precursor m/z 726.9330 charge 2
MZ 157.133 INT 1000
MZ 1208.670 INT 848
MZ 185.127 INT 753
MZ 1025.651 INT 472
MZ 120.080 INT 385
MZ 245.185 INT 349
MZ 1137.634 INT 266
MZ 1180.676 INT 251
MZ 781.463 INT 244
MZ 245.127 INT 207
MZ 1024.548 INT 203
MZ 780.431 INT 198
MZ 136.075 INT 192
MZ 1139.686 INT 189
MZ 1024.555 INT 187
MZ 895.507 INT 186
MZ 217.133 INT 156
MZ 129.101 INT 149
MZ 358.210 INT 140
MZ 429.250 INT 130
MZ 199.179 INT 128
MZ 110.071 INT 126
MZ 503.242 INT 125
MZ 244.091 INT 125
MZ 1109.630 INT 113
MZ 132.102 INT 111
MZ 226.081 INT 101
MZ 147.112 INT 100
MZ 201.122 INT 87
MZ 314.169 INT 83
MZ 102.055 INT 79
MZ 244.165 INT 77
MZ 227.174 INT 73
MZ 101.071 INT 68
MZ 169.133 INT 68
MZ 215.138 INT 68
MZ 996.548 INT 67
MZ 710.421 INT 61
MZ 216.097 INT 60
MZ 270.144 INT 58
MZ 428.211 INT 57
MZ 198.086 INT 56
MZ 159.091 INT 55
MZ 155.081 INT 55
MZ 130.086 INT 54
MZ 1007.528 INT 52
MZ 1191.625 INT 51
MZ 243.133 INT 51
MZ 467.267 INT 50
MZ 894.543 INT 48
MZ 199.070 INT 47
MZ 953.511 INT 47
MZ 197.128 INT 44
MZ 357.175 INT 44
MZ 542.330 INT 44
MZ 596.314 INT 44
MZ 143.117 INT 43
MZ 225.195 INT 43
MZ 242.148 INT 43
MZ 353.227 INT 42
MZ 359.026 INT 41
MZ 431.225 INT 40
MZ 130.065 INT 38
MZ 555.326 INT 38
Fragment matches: y1 = 132.10, y2 = 245.19, y9 = 1025.65, y10 = 1139.69, b2 = 185.13, b3 = 314.17, b4 = 428.21, b7 = 780.43, b9 = 1024.56, b10 = 1137.63, b11 = 1208.67, y2-H2O = 227.17, b9-NH3 = 1007.53, a2 = 157.13, a11 = 1180.68, int PV-CO = 169.13, int PV = 197.13, int LE-CO = 215.14, int EN-CO = 216.10, int PF-CO = 217.13, int EN-H2O = 226.08, int LE = 243.13, int EN = 244.09, int PF = 245.13, int PVR = 353.23, int LEN = 357.18, int PFL = 358.21, int PFLA = 429.25, int NPVR = 467.27, int PFLAI = 542.33, E immonium = 102.06, F immonium = 120.08
Assignment: ALENPVRPFLAIL
Est. probability: 0.99
PTMs: none
Formula: C69H113N17O17
Matched intensity: 71%
Termini: one end was not made by the enzyme
Order not fixed by the main ion series: A1-L2, P5-R7, P8-F9

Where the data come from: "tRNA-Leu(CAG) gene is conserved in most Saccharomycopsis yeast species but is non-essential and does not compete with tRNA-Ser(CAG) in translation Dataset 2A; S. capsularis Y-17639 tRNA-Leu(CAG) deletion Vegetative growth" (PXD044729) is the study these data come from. Organism(s): Saccharomycopsis capsularis. The digest was prepared with trypsin. The mass spectrometer was Q Exactive. The software merged each recognised isotope cluster into one peak at charge 1.